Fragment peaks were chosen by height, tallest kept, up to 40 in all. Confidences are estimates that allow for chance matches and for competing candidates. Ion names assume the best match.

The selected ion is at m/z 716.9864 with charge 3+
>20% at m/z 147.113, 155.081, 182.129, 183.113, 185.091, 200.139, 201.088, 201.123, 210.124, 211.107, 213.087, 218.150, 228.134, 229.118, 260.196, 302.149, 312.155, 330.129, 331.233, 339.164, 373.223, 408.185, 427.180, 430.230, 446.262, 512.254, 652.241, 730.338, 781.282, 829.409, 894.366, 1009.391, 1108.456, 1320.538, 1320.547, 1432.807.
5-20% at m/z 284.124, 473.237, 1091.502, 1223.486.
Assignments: 147.113 [y1], 155.081 [b2], 185.091 [internal-PD-CO], 200.139 [y2-H2O], 201.088 [internal-EA], 201.123 [y2-NH3], 211.107 [internal-VE-H2O], 213.087 [internal-PD], 218.150 [y2], 229.118 [internal-VE], 284.124 [internal-PDA], 302.149 [b3], 312.155 [internal-VPD], 330.129 [internal-EAE], 427.180 [internal-PDVD], 430.230 [y4], 473.237 [internal-PFVE], 512.254 [b5-H2O], 652.241 [y5], 730.338 [b7], 781.282 [y6], 829.409 [b8], 894.366 [y7], 1009.391 [y8], 1108.456 [y9], 1223.486 [y10], 1320.547 [y11]
Leading candidate: GPFVEAEVPDVDLEC(+119.00)PDAK
Reliability: 90%
Mods: cysteinylation on C15 | Monoisotopic mass: 2147.9391 Da | Explained intensity: 68% | Cleavages seen: 13 of 18 | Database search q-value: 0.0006 | Source protein: Neuroblast differentiation-associated protein AHNAK (AHNAK, Q09666) | Protein positions: 1819-1837 | Measured neutral mass: 2147.937 Da | Stretches of unproven order: G1-P2, V4-E7, P16-D17

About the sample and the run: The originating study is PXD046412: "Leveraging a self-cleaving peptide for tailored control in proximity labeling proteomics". Source species: Homo sapiens. The sample: material: cells; extract: streptavidin pull-down of biotinylated proteins. The protease here was trypsin. Acquired on Q Exactive HF. The peak lists were processed by MaxQuant, which moves fragments of known charge to their 1+ m/z.